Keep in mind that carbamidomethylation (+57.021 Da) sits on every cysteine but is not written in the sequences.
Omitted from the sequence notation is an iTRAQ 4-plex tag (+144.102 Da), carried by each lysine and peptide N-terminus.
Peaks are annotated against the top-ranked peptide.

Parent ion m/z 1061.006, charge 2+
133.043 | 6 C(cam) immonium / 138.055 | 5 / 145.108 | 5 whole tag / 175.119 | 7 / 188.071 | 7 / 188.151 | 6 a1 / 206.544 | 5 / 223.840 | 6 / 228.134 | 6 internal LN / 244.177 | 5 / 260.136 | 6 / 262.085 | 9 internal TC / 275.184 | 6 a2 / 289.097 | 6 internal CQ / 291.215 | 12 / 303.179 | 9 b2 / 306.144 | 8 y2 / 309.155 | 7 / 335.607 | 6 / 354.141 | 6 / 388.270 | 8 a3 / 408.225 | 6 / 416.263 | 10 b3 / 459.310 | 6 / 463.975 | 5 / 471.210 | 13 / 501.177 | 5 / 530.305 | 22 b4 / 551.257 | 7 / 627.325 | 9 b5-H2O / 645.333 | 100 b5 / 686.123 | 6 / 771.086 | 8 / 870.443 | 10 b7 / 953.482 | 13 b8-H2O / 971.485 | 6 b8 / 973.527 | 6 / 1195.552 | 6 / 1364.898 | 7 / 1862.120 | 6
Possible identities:
  ASLNDPQTVTCQENLTW (90%)
Elemental formula: C87[13C]3H141N24[15N]O32S | Theoretical neutral mass: 2119.9966 Da | Share of listed intensity explained: 61% | Species: Mus musculus | Stretches of unproven order: A1-S2, P6-Q7, V9-L15, T16-W17

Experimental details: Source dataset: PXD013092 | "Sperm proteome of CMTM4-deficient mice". This one is from Mus musculus. Recorded for this sample: material: sperm; itraq mix: Cmtm4 knockout and wild type. Proteins were proteolysed with trypsin. Instrument | Q Exactive.